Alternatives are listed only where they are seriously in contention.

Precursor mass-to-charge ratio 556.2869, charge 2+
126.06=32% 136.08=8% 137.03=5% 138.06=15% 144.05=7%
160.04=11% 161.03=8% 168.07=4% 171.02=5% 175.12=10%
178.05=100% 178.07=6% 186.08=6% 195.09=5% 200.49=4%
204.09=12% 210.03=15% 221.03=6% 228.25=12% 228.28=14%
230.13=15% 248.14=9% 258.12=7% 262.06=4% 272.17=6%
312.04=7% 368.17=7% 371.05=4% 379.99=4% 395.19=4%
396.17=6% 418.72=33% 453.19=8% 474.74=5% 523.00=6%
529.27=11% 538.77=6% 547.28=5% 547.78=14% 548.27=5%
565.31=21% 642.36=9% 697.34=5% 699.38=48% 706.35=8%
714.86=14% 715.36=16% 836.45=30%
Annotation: 175.12 y1; 272.17 y2; 529.27 y4; 642.36 y5; 699.38 y6; 836.45 y7; 418.72 y7 2+; 258.12 b2-H2O; 395.19 b3-H2O; 396.17 b3-NH3; 453.19 b4-NH3; 248.14 a2; 547.28 p-H2O 2+; 547.78 p-NH3 2+
Best candidate: QFHGIEQPR (confidence 99%)
Elemental formula: C49H74N16O14; Theoretical neutral mass: 1110.5570 Da; Mass error: +2.0 ppm; Explained intensity: 33%; Cleavages seen: 6 of 8; Neutral mass: 1110.559 Da; Cleavage: one end was not made by the enzyme

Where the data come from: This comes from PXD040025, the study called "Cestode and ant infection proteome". The sample originates from Temnothorax nylanderi. Cleaved with trypsin. Fragmentation: HCD; instrument: Q Exactive HF.